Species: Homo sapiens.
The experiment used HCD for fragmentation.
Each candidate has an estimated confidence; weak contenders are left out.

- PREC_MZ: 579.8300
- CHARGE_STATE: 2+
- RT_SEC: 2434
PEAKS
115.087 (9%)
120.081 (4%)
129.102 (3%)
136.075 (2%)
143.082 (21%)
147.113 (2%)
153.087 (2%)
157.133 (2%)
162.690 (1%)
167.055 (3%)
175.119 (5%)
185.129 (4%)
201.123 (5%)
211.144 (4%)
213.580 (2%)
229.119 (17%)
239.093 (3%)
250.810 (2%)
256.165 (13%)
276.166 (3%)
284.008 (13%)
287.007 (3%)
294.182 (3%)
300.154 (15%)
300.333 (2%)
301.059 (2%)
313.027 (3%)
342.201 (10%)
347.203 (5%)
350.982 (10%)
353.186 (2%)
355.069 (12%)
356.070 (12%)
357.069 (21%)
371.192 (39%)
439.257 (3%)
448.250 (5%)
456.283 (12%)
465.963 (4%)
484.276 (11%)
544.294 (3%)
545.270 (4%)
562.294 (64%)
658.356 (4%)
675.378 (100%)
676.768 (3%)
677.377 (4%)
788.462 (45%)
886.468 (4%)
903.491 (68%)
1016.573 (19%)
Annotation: y1 175.119, y2 276.166, y3 347.203, y4 448.250, y5 562.294, y6 675.378, y7 788.462, y8 903.491, y9 1016.573, b2 143.082, b3 256.165, b4 371.192, b5 484.276, y5-NH3 545.270, y6-NH3 658.356, y8-NH3 886.468, b4-H2O 353.186, a2 115.087, a5 456.283, internal AL-CO 157.133, internal AL 185.129, internal LD-CO 201.123, internal LD 229.119, internal ALD 300.154, internal LDI 342.201
Proposed sequence: AALDILNTATR
Probability: 0.99
Mods: none | Error: +4.3 ppm | Share of listed intensity explained: 80% | Species: Homo sapiens | Order not fixed by the main ion series: none